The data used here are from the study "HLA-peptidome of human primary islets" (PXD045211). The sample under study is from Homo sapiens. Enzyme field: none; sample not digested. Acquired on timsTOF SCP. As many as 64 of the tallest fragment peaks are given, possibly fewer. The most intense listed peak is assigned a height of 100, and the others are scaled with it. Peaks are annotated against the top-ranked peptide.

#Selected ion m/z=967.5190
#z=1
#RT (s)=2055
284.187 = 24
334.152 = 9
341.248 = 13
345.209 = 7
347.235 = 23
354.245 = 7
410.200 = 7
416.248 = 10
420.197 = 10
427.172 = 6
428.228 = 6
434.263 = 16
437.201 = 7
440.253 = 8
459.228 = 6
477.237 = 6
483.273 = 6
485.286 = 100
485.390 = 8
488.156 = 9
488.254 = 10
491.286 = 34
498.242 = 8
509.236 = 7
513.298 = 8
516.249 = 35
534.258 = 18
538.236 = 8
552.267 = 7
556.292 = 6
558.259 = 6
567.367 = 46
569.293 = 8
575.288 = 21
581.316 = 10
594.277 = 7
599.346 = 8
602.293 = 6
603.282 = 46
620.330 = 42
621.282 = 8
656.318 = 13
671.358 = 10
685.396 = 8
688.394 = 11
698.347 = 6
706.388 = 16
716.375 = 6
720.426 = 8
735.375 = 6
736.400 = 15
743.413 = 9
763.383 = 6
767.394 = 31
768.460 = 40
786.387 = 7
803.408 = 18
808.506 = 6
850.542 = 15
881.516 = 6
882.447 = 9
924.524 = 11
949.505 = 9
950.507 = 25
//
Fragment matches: 347.24: y3 +LSK; 434.26: y4 +S; 491.29: y5 +G; 620.33: y6 +E; 767.39: y7 +F; 477.24: b4; 534.26: b5 +G; 621.28: b6 +S; 416.25: y4-H2O; 459.23: b4-H2O; 516.25: b5-H2O; 603.28: b6-H2O; 716.38: b7-H2O; 803.41: b8-H2O; 949.51: prec-H2O
Call: SLFEGSLSK, firm, 99%
Calculated mass: 966.5022 Da | Backbone bonds with an ion: 5 of 8 | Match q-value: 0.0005 | From protein: G2/M phase-specific E3 ubiquitin-protein ligase (G2E3, Q7L622) | Precursor neutral mass: 966.512 Da | Residues whose order the peaks leave open: S1-L2, L7-K9